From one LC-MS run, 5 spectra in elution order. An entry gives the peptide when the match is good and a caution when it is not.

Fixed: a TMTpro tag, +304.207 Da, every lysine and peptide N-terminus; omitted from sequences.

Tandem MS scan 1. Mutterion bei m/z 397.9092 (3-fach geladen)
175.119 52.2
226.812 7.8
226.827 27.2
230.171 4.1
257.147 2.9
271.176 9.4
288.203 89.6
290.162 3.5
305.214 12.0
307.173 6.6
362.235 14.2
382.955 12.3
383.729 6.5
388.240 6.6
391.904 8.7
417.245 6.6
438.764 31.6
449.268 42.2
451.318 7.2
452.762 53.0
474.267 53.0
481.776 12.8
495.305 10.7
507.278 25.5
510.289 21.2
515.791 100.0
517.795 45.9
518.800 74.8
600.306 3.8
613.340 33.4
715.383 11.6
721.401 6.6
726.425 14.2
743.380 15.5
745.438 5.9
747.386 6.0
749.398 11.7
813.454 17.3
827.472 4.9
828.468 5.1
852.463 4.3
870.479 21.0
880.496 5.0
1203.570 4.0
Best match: GSLRGELR (0.95)
Molecular formula: C44[13C]7H91N15[15N]2O15; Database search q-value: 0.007
Peak annotations:
y1: 175.119
y2-NH3: 271.176
y2: 288.203
cleaved tag: 305.214
y5-NH3++: 307.173
b1: 362.235
b5++: 388.240
prec-H2O+++: 391.904
y3: 417.245
b2: 449.268
b6++: 452.762
y4: 474.267
y5-NH3: 613.340
y6-NH3: 726.425
y7-NH3: 813.454

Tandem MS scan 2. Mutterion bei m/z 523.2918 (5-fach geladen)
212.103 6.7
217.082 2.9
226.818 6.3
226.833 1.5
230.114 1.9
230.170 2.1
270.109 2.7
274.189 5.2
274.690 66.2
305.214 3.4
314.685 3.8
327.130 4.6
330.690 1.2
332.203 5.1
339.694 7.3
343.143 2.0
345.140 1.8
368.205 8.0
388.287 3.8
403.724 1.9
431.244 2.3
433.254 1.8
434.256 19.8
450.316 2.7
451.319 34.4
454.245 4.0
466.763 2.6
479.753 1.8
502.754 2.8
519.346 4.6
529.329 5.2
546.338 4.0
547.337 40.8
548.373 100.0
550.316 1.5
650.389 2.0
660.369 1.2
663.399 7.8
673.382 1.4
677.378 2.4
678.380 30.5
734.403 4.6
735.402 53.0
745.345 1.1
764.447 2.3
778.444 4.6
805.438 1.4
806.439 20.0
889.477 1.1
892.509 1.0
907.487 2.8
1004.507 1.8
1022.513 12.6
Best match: unknown
Several fragments fit a peptide of similar m/z: EIMGATDPK (3+), giving y1 451.319, b2 547.337, y2 548.373, y3 663.399, b3 678.380, b4 735.402, y4 764.447, b5 806.439, y6 892.509, b6 907.487, b7 1022.513

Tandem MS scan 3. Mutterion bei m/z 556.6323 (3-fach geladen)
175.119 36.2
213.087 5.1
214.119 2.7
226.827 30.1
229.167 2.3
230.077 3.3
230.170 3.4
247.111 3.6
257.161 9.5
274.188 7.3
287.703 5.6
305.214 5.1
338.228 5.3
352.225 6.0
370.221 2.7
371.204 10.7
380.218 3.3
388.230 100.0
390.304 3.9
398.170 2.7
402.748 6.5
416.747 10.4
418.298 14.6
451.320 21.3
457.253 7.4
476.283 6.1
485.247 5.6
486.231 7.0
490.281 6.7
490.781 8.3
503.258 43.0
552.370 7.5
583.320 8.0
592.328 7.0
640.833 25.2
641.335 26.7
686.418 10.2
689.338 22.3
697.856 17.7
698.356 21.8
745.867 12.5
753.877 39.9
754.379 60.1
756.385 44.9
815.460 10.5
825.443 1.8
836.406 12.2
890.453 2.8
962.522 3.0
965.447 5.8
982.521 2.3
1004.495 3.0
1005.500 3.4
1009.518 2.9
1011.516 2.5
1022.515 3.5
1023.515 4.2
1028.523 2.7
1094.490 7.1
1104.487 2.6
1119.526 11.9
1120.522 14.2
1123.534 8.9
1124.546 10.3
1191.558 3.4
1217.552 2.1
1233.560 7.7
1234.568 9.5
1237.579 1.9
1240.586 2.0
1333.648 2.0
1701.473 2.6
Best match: no peptide assigned

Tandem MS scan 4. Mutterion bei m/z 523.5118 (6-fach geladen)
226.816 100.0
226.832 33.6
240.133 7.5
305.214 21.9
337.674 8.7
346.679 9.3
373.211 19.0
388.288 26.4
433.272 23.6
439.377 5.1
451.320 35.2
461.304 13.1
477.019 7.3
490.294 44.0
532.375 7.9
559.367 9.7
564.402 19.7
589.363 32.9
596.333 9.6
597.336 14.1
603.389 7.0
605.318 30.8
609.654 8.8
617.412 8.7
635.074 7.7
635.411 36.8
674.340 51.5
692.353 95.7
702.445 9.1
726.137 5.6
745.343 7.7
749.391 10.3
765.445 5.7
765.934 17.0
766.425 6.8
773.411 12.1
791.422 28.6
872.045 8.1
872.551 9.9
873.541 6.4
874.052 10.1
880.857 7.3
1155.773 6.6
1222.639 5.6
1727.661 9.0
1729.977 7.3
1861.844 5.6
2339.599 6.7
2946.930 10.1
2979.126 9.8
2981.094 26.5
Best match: unknown

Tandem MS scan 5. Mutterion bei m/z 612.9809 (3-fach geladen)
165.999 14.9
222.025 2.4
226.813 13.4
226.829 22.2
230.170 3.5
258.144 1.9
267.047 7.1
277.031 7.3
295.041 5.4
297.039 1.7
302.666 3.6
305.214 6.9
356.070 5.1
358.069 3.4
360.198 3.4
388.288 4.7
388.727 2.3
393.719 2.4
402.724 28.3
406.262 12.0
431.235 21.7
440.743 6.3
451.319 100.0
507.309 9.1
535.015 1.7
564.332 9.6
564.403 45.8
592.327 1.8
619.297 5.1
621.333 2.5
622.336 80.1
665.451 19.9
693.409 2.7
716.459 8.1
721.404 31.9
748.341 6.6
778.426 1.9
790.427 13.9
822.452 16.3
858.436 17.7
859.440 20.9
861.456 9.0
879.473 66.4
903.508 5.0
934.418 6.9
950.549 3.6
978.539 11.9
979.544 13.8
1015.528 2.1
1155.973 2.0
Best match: TTGPEIWEQMGQR (0.90)
Molecular formula: C73[13C]7H126N20[15N]2O25S; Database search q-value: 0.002
Peak annotations:
cleaved tag: 305.214
y3: 360.198
b1: 406.262
b2: 507.309
b3: 564.332
y5: 619.297
y6: 748.341
b5: 790.427
b6: 903.508
y7: 934.418

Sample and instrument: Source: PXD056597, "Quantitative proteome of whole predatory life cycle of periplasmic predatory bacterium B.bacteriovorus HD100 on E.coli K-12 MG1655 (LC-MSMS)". The sample was prepared from Bdellovibrio bacteriovorus HD100. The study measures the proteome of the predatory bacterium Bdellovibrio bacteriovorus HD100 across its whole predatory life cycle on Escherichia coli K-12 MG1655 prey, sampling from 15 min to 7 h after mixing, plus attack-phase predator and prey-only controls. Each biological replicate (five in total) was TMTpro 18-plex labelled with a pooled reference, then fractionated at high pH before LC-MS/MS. Recorded for this sample: strain: HD100 and K-12 MG1655; material: cell pellet; genotype: wild type; medium: Ca/HEPES buffer. The peptides come from proteins digested with trypsin. Analysis was carried out on Orbitrap Fusion Lumos.